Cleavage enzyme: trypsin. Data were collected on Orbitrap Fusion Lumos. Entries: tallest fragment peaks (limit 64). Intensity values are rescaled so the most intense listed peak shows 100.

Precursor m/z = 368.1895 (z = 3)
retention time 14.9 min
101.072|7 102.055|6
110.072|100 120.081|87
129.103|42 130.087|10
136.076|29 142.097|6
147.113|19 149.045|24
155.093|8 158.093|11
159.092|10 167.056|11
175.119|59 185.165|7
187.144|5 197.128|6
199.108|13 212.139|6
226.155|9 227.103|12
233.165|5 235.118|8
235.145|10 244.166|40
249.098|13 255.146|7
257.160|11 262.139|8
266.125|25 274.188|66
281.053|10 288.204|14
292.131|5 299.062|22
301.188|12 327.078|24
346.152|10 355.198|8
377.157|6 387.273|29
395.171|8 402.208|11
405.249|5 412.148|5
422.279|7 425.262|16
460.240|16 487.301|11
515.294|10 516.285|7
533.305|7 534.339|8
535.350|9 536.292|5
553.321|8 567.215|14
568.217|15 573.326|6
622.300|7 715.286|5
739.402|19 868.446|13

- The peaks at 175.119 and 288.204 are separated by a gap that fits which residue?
  The two peaks differ by 113.085; this matches leucine or isoleucine (L/I), residue mass 113.084.

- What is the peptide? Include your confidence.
  HPEWQHLR
Confidence: very high
Close rivals: none

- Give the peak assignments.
  m/z 110.072: imm(H)
m/z 175.119: y1
m/z 739.402: y5
m/z 425.262: y3
m/z 288.204: y2
m/z 868.446: y6
m/z 158.093: y1-NH3
m/z 346.152: b3-H2O
m/z 159.092: imm(W)
m/z 553.321: y4
m/z 235.118: b2
m/z 101.072: imm(Q)
m/z 102.055: imm(E)
m/z 536.292: y4-NH3

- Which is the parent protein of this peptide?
  N-acetyltransferase domain-containing protein (VC_A0043, Q9KNC2), residues 84 to 91.

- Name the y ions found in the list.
  y1, y2, y3, y4, y5 and y6.